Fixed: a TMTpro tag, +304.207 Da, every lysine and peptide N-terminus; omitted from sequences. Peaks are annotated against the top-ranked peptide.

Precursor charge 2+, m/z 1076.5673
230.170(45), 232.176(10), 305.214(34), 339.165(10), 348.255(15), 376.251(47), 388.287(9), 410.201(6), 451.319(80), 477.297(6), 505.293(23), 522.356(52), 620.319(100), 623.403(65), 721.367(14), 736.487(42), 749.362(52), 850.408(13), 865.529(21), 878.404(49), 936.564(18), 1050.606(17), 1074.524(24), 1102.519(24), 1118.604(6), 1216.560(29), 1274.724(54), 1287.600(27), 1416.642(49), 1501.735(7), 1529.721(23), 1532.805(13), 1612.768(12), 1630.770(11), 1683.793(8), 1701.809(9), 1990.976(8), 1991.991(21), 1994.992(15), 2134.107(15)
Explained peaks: 451.319 y1 +K, 522.356 y2 +A, 623.403 y3 +T, 736.487 y4 +L, 865.529 y5 +E, 936.564 y6 +A, 1050.606 y7 +N, 1274.724 y9 +E[-18.0106]I, 1532.805 y11 +EE, 376.251 b1 +A, 505.293 b2 +E, 620.319 b3 +D, 749.362 b4 +E, 878.404 b5 +E, 1102.519 b7 +E[-18.0106]I, 1216.560 b8 +N, 1287.600 b9 +A, 1416.642 b10 +E, 1529.721 b11 +L, 1630.770 b12 +T, 1701.809 b13 +A, 1612.768 b12-H2O, 1683.793 b13-H2O, 348.255 a1, 477.297 a2, 721.367 a4, 850.408 a5, 1074.524 a7, 1501.735 a11, 339.165 E[-18.0106]IN internal, 410.201 E[-18.0106]INA internal, 305.214 tag ion
Possible sequences:
1. AEDEEE[-18.0106]INAELTAK [probable]
Theoretical neutral mass: 2151.1192 Da
Mass error: +0.4 ppm
Backbone bonds with an ion: 12 of 13
Observed mass: 2151.120 Da

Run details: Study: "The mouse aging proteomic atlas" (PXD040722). The sample material stems from Mus musculus. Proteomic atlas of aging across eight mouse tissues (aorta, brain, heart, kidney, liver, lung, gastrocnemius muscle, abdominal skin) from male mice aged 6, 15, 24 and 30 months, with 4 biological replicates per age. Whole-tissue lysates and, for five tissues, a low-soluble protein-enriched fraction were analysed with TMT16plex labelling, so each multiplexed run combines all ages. Conditions of this sample: strain: C57BL/6J; genotype: wild type; mixed in run: ages 6, 15, 24 and 30 months. The peptides result from digestion with trypsin. Mass spectrometer: Orbitrap Fusion Lumos.